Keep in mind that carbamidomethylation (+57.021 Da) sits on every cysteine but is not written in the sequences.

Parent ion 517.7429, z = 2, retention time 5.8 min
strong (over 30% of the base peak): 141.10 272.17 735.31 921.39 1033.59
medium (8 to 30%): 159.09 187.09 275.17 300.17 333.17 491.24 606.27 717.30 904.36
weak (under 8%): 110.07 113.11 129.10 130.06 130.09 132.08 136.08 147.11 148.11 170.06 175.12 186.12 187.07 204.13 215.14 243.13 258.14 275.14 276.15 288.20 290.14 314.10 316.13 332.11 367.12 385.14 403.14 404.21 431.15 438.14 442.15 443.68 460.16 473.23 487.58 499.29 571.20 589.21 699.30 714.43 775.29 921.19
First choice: LWEDSAGEK
Estimated confidence: firm
Elemental formula: C45H67N11O17
Monoisotopic mass: 1033.4716 Da
Precursor error: -0.4 ppm
Share of listed intensity explained: 65%
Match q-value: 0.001
Stretches of unproven order: none
Ion assignments: 735.31 y7 | 921.39 y8 | 272.17 a2 | 606.27 y6 | 491.24 y5 | 717.30 y7-H2O | 904.36 y8-NH3 | 300.17 b2 | 159.09 imm W | 333.17 y3 | 147.11 y1 | 129.10 y1-H2O | 404.21 y4 | 276.15 y2 | 258.14 y2-H2O | 130.09 y1-NH3 | 316.13 internal WE | 314.10 internal EDS-H2O | 403.14 internal EDSA | 473.23 y5-H2O | 187.07 internal GE | 332.11 internal EDS | 431.15 internal WED | 148.11 y1 M+1

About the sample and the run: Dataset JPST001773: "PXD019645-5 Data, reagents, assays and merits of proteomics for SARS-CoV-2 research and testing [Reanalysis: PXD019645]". Proteins were proteolysed with trypsin. The instrument in this experiment was Orbitrap Fusion Lumos.